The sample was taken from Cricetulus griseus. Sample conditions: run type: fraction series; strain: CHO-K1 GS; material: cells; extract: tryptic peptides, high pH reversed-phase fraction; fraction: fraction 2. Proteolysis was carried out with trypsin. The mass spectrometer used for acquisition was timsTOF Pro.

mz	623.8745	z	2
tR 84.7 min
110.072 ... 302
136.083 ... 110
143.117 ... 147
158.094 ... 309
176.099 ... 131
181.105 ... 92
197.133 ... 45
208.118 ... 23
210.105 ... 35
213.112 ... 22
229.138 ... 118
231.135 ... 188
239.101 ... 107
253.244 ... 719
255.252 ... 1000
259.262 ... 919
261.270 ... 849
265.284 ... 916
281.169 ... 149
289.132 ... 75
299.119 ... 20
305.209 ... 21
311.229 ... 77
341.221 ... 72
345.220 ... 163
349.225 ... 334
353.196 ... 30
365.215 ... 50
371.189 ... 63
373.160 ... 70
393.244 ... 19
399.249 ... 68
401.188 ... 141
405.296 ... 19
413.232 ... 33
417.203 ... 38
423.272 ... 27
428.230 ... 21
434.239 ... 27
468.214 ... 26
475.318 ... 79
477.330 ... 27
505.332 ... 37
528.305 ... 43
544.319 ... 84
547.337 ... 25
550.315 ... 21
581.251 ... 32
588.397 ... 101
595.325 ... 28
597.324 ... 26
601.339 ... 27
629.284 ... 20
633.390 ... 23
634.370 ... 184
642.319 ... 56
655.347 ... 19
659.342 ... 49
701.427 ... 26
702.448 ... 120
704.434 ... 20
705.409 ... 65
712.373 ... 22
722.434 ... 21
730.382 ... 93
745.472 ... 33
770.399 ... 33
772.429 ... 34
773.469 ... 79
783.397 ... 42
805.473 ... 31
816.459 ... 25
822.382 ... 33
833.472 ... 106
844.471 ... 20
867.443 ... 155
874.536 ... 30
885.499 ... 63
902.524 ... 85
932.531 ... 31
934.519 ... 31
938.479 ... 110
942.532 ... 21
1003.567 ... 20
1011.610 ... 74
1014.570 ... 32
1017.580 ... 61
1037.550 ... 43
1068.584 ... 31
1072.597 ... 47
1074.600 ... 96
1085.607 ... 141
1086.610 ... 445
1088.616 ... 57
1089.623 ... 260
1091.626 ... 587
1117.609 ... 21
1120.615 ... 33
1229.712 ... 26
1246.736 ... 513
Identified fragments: {"y3 +VAR": 345.220, "y6 +NAE": 659.342, "y7 +L": 772.429, "y8 +L": 885.499, "b2 +[TMTpro]-GL": 475.318, "b3 +L": 588.397, "b4 +N": 702.448, "b5 +A": 773.469, "b6 +E": 902.524, "y1-NH3": 158.094, "y6-NH3": 642.319, "parent": 1246.736}
What it could be:
#1 [TMTpro]-GLLNAEVAR [highly likely, 90%]
Mods: a TMTpro tag on the N-terminus; Monoisotopic mass: 1245.7366 Da; Error: -1.7 ppm; Matched intensity: 13%; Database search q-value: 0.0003; Measured neutral mass: 1245.734 Da; Order taken from the database: V7-R9
Probable co-eluting peptide: [TMTpro]-SLEAQVAHADQQLR/3 at m/z 624.01, with y4 544.319, b3 634.370, b4 705.409, y6 730.382, b6 932.531, y8 938.479, b7 1003.567